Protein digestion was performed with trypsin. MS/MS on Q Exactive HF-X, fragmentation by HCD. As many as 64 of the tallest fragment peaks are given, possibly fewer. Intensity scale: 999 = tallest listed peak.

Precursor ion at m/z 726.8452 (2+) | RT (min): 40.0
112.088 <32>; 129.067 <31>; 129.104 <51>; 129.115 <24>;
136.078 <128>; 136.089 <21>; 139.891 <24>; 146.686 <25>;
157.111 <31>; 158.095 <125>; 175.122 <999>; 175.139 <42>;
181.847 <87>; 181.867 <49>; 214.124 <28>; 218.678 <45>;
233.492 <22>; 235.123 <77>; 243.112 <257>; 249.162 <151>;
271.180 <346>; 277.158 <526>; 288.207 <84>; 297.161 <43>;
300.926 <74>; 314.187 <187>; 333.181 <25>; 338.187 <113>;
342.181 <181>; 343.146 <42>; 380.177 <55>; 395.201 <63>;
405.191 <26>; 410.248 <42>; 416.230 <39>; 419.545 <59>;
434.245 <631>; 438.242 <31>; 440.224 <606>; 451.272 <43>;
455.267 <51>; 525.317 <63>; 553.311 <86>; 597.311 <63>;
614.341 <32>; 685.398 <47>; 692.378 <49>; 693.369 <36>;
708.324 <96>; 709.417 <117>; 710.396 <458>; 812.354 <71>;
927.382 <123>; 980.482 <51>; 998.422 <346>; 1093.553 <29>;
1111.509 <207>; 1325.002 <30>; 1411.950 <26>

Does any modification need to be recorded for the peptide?
No, none.

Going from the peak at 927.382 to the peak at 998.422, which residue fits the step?
Gap of 71.040 observed, consistent with residue mass 71.037 for alanine (A).

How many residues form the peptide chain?
Its length is 13 residues.

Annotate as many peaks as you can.
175.122: y1 +R
338.187: y2 +Y
812.354: y6
927.382: y7 +D
998.422: y8 +A
1111.509: y9 +I
129.067: b2 +AG
243.112: b3 +N
342.181: b4 +V
455.267: b5 +I
157.111: y1-H2O
158.095: y1-NH3
438.242: b5-NH3
314.187: a4
112.088: immonium R-NH3
129.115: immonium R
136.078: immonium Y

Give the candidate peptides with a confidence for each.
AGNVIADTEEDYR - 0.99

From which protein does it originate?
histidine kinase (BTBSAS_70073, A0A1D2LG12, Brochothrix thermosphacta), residues 89 to 101.

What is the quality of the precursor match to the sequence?
The calculated m/z is 726.8337, so the error is +15.8 ppm.